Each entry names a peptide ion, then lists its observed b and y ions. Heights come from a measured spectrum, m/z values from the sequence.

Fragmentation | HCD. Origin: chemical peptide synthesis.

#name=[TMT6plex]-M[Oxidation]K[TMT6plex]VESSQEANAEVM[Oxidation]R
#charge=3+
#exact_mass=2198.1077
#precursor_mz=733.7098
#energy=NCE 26
Ion m/z,I,ion
175.1190,25,y1
367.7354,8,b2^2
417.2696,19,b3^2
421.2228,39,y3
481.7909,84,b4^2
525.3069,18,b5^2
568.8229,24,b6^2
621.3025,12,y5
632.8522,45,b7^2
697.3735,85,b8^2
735.3454,26,y6
789.9135,28,b10^2
806.3825,42,y7
825.4321,33,b11^2
889.9534,100,b12^2
911.9620,23,y14^2
935.4251,26,y8
939.4876,36,b13^2
1013.0053,40,b14^2
1237.5477,34,y11
END

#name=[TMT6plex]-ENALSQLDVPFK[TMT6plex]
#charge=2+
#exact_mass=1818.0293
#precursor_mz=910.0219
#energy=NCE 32
Ion m/z,I,ion
359.2128,11,b1
376.2757,24,y1
473.2557,9,b2
523.3442,3,y2
544.2928,22,b3
620.3969,100,y3
657.3769,27,b4
719.4653,45,y4
744.4089,13,b5
834.4922,14,y5
872.4675,17,b6
947.5764,9,y6
985.5516,12,b7
1075.6349,6,y7
1100.5785,62,b8
1162.6670,13,y8
1199.6470,38,b9
1275.7510,6,y9
1346.7881,3,y10
1443.7681,3,b11
1460.8311,4,y11
END

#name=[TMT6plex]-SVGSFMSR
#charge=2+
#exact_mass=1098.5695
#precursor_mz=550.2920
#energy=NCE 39
Ion m/z,I,ion
175.1190,100,y1
262.1510,7,y2
317.2022,32,b1
393.1915,5,y3
416.2707,12,b2
473.2921,18,b3
560.3242,59,b4
684.3134,23,y6
707.3926,75,b5
783.3818,14,y7
838.4330,35,b6
END

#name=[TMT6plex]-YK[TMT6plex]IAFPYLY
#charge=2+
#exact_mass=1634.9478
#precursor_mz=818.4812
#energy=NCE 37
Ion m/z,I,ion
182.0812,3,y1
295.1652,6,y2
393.2336,4,b1
467.8099,63,b4^2
541.3442,100,b5^2
555.2813,5,y4
589.8705,18,b6^2
671.4022,40,b7^2
702.3497,1,y5
727.9442,8,b8^2
750.4915,16,b2
863.5755,15,b3
934.6126,29,b4
1081.6810,23,b5
1341.7971,4,b7
END

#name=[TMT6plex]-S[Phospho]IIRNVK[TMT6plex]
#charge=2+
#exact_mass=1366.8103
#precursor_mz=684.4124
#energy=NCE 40
Ion m/z,I,ion
373.2477,6,y4^2
376.2757,100,y1
397.1686,9,b1
429.7898,11,y5^2
475.3441,37,y2
486.3318,24,y6^2
589.3871,59,y3
745.4882,8,y4
858.5723,6,y5
END